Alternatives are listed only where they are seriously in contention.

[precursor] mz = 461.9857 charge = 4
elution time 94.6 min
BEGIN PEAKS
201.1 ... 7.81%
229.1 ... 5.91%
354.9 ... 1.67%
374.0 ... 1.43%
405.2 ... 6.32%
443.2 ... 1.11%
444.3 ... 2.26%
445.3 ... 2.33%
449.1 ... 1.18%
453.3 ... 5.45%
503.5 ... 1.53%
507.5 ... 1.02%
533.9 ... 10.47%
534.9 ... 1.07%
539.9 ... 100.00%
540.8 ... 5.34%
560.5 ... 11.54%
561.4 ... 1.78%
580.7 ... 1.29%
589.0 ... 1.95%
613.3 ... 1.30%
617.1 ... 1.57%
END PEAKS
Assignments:
ion	m/z
y9^2	560.5
y11^3	445.3
y13^3	539.9
b2	229.1
a2	201.1
Proposed peptide: DLPE(+57.02)TLNELHLDHNK
Estimated probability: 20%
Next best: D(+57.02)LPETLNELHLDHNK (prob. 5%)
Positional isomers that this scan does not fully resolve.
Observed mass: 1843.914 Da

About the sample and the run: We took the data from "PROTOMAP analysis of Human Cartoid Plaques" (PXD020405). Organism(s): Homo sapiens. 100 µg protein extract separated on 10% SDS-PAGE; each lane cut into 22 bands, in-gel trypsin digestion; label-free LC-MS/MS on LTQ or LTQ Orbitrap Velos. Recorded for this sample: material: carotid atherosclerotic plaque tissue; clinical group: carotid atherosclerosis; method: SDS-PAGE in-gel tryptic digest, label-free LC-MS/MS; fraction: gel band 1. The proteins underwent trypsin digestion. Ions fragmented via CID. Fragment m/z values are accurate only to about 0.5.